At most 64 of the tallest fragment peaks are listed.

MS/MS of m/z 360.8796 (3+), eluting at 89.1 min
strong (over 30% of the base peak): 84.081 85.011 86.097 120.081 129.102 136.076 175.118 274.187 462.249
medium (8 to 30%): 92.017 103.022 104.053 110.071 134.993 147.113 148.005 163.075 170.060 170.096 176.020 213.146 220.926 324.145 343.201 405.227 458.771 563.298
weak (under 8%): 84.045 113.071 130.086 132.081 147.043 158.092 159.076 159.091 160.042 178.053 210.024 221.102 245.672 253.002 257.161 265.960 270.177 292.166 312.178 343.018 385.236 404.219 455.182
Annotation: y1 +R = 175.118, y2 +V = 274.187, y3 +M = 405.227, y4 +G = 462.249, y5 +T = 563.298, b2 +YK = 292.166, b7++ = 404.219, y1-NH3 = 158.092, y2-NH3 = 257.161, internal TG = 159.076, imm K-NH3 = 84.081, imm L/I = 86.097, imm M = 104.053, imm Y = 136.076
Interpretation: YKILTGMVR - 0.99
Matched intensity: 50%
Bond coverage: 6 of 8
Precursor neutral mass: 1079.617 Da

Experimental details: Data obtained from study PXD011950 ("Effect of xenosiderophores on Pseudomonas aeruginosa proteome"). Species of origin: Pseudomonas aeruginosa PAO1. Conditions of this sample: strain: PAO1; material: cell lysate; medium: iron-starvation medium. Protease used: trypsin. The instrument in this experiment was Q Exactive.